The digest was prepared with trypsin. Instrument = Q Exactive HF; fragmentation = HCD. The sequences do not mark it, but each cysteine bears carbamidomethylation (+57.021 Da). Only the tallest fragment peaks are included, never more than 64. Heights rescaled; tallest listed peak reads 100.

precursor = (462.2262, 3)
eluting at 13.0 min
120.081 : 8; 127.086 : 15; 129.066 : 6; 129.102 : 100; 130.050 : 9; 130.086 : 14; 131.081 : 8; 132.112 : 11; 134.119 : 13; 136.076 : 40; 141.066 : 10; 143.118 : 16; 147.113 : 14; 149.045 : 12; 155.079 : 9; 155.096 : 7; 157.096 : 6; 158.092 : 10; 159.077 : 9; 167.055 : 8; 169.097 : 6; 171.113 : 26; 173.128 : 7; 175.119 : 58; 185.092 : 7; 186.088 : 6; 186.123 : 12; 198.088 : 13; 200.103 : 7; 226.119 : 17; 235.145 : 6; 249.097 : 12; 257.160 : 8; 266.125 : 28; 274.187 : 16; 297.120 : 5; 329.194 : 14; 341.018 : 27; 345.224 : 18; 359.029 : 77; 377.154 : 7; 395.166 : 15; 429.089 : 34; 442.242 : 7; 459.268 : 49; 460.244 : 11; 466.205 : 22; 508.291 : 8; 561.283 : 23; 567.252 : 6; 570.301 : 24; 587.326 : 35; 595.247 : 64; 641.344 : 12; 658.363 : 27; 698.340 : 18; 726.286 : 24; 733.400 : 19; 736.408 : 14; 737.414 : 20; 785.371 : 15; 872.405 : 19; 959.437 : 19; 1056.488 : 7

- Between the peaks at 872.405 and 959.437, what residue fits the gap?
  The step is 87.032; serine (S) has residue mass 87.032 and matches it.

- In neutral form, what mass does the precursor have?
  It comes to 1383.657 Da, via (m/z − 1.00728) × 3.

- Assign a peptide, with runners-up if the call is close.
  IGTGPSSSHTMGPR - very strong, 99%

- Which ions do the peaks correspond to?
  * 175.119 = y1
* 329.194 = y3
* 561.283 = y5
* 698.340 = y6
* 785.371 = y7
* 872.405 = y8
* 959.437 = y9
* 171.113 = b2
* 1056.488 = b11
* 158.092 = y1-NH3
* 143.118 = a2
Further peaks fit a co-eluting peptide: HQEAEMAQNAVR [z=3] - b2 266.125, y2 274.187, y3 345.224, b3 395.166, y4 459.268, b4 466.205, y5 587.326, b5 595.247, y6 658.363, b6 726.286